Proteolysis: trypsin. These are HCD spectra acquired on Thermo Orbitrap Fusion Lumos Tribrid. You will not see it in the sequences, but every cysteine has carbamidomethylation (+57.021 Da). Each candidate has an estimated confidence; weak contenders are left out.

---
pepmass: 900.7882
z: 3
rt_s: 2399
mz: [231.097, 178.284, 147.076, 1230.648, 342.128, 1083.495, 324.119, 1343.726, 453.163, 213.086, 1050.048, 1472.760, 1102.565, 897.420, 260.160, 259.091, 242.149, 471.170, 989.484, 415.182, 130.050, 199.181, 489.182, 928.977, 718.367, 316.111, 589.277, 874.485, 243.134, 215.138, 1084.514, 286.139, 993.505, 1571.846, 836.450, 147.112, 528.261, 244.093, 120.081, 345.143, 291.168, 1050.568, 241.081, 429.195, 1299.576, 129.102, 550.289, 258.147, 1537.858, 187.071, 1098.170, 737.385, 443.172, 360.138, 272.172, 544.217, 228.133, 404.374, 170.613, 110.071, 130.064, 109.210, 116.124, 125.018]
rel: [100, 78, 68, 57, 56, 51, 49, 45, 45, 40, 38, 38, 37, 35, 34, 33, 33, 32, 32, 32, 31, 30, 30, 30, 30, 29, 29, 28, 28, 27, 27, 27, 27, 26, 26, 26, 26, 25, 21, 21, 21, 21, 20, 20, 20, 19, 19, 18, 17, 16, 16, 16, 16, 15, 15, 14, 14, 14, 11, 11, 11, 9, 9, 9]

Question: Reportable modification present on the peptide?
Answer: No, none.

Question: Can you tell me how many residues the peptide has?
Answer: 25 residues.

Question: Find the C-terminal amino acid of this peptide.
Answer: Lysine, K.

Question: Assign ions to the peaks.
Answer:
231.10 a2
1230.65 y12
342.13 b3-18
1343.73 y13
1050.05 y20(2+)
1472.76 y14
1102.57 y11
259.09 b2
242.15 IQ internal
471.17 b4-18
989.48 y10
415.18 EGEV internal
489.18 b4
928.98 y18(2+)
718.37 y8
316.11 EGE internal
874.49 y9
243.13 EI internal
215.14 EI-28 internal
286.14 GEV internal
993.51 y19(2+)
1571.85 y15
147.11 y1
291.17 y3
241.08 b2-18
429.20 IEGE internal
129.10 y1-18
550.29 y6
187.07 EG internal
360.14 b3

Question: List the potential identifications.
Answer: EETEIIEGEVVEIQIDRPATGTGSK
How sure: 99%